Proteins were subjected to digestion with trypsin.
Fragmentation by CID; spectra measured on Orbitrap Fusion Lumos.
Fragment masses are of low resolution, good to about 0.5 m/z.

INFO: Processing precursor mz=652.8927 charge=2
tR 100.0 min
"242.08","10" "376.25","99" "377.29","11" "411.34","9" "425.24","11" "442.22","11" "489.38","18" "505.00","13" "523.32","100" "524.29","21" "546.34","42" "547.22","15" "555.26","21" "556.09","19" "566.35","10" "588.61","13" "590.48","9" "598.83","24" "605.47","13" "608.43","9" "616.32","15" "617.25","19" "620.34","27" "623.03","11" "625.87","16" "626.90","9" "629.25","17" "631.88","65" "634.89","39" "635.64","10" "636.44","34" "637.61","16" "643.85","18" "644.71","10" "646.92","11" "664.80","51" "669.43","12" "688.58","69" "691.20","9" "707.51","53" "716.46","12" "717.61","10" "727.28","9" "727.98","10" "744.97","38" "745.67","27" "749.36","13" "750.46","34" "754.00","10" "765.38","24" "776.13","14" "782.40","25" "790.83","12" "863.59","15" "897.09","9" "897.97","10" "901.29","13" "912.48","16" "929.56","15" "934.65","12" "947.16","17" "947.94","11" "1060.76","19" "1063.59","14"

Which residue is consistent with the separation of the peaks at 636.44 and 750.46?
Observed difference: 114.02. Matching residue: asparagine (N). Residue mass: 114.04.

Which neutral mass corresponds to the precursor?
Result 1303.771 Da; calc: (m/z − 1.00728) × 2.

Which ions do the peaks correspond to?
242.08 [b2], 376.25 [y1], 377.29 [y1 isotope], 442.22 [b4], 523.32 [y2], 524.29 [y2 isotope], 555.26 [b5], 636.44 [y3], 637.61 [y3 isotope], 643.85 [p-H2O++], 669.43 [b6], 750.46 [y4], 765.38 [b7-NH3], 782.40 [b7], 863.59 [y5], 912.48 [b8-NH3], 929.56 [b8], 934.65 [y6], 1063.59 [y7]

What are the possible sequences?
LQEALNLFK(tmt), probability 99%

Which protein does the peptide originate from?
Guanine nucleotide-binding protein G(s) subunit alpha isoforms short (GNAS, P63092), residues 266 to 274.

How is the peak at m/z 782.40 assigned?
m/z 782.40 = b7; the first 7 residues (LQEALNL), charge 1+.